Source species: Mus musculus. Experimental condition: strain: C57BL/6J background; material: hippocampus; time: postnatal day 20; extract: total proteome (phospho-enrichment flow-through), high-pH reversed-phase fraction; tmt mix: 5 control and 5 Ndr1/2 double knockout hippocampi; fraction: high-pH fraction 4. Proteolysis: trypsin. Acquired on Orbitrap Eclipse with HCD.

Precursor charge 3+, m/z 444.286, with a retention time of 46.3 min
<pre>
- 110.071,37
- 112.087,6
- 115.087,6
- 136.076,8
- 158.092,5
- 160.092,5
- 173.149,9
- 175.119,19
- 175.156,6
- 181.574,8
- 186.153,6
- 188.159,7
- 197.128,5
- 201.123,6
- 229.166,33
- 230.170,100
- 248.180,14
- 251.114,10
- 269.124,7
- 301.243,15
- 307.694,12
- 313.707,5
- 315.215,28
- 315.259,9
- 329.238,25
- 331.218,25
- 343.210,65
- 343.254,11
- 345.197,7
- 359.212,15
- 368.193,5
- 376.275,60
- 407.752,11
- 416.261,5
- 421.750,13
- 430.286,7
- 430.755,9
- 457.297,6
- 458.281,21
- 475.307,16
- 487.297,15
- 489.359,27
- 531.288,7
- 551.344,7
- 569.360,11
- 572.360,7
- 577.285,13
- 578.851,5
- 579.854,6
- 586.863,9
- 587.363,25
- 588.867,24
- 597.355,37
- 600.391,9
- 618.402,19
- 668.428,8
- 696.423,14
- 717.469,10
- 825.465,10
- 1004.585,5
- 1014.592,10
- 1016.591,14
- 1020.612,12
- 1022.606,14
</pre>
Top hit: [TMT6plex]-VERVEIK[TMT6plex] - very strong
Modifications: a TMT 6/10/11-plex tag on the N-terminus and a TMT 6/10/11-plex tag on K7
Calculated monoisotopic mass: 1329.8386 Da
Share of listed intensity explained: 39%
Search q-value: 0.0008
Taxon: Mus musculus
Measured neutral mass: 1329.836 Da
Order not shown by the fragments: none
What each peak is: y1 376.275 | y2 489.359 | y3 618.402 | y4 717.469 | b1 329.238 | b2 458.281 | b3(2+) 307.694 | b5(2+) 421.750 | y3-H2O 600.391 | b3-NH3 597.355 | b4-NH3 696.423 | b5-NH3 825.465 | a1 301.243 | a2 430.286 | R-NH3 immonium 112.087 | tag ion 230.170